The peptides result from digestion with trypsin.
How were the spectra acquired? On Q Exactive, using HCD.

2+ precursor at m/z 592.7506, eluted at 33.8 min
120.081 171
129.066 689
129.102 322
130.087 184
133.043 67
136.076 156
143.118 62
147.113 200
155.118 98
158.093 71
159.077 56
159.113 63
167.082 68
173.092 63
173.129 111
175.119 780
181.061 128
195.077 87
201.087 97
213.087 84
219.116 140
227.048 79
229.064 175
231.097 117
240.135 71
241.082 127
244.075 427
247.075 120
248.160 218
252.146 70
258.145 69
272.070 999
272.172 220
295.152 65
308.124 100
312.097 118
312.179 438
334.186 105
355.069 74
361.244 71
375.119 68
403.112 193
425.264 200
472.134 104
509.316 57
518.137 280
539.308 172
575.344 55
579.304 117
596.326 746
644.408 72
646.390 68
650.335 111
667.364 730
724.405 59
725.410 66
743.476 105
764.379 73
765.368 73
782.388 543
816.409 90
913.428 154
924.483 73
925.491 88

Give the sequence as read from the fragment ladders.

Given a precursor m/z of 592.7506 and a charge of 2+, the neutral mass equals 1183.487 Da.

y series, reading in from the C-terminus, initial value water plus a proton (19.018):
y1 175.119: +156.101 = R
y2 312.179: +137.060 = H
y3 425.264: +113.085 = L/I
y4 539.308: +114.044 = N
y5 596.326: +57.018 = G
y6 667.364: +71.038 = A
y7 782.388: +115.024 = D
y8 913.428: +131.040 = M
Subtract the last y ion from the whole peptide (MH+): 271.07 = a gap that this step does not resolve

b-ion ladder, read starting at the N-terminus, from a single proton (1.007):
b 272.070: +271.063 = a gap that this step does not resolve
b 403.112: +131.042 = M
b 518.137: +115.025 = D

What the steps support is <gap 271.063>MDAGNLHR; they leave the rest open. L is written for L/I.

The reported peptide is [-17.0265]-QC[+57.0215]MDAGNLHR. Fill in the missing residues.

271.063 = [-17.0265]-QC[+57.0215] (calculated 271.063)
Its calculated mass is 1183.486 Da, and the precursor gives 1183.487.

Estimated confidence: 99%
Annotation:
272.070  b2
175.119  y1
596.326  y5
667.364  y6
129.066  internal AG
782.388  y7
312.179  y2
244.075  a2
518.137  b4
425.264  y3
403.112  b3
539.308  y4
913.428  y8
247.075  internal MD
579.304  y5-NH3
650.335  y6-NH3
334.186  y6 2+
765.368  y7-NH3
764.379  y7-H2O
158.093  y1-NH3
375.119  a3
133.043  C(cam) immonium
295.152  y2-NH3